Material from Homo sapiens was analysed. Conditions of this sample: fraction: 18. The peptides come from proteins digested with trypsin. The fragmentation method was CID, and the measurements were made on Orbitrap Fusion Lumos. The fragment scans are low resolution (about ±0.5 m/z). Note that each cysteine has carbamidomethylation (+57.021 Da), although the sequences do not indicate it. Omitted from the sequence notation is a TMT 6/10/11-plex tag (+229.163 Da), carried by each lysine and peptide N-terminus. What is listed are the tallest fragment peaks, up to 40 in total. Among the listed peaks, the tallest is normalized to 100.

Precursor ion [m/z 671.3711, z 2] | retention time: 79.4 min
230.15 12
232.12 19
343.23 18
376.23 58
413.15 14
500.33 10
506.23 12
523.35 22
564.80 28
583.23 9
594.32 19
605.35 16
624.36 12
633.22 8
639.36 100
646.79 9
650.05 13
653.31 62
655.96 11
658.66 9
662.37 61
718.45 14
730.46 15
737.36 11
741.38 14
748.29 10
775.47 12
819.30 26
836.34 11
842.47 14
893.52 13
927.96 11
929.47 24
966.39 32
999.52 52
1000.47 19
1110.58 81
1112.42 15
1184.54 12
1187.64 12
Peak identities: 232.12 -> y2 +GR; 624.36 -> y6; 737.36 -> y7 +I; 836.34 -> y8 +V; 999.52 -> y9 +Y; 500.33 -> y9(2+); 343.23 -> b1 +I; 506.23 -> b2 +Y; 605.35 -> b3 +V; 718.45 -> b4 +I; 775.47 -> b5 +G; 1110.58 -> b8 +GYD; 662.37 -> prec-18(2+); 1000.47 -> y9 iso1
Best match: IYVIGGYDGR (prob. 99%)
Elemental formula: C59[13C]4H97N14[15N]O17; Calculated mass: 1340.7291 Da; Mass error: -1.1 ppm; Share of listed intensity explained: 38%; Observed mass: 1340.728 Da; Order taken from the database: G6-D8, G9-R10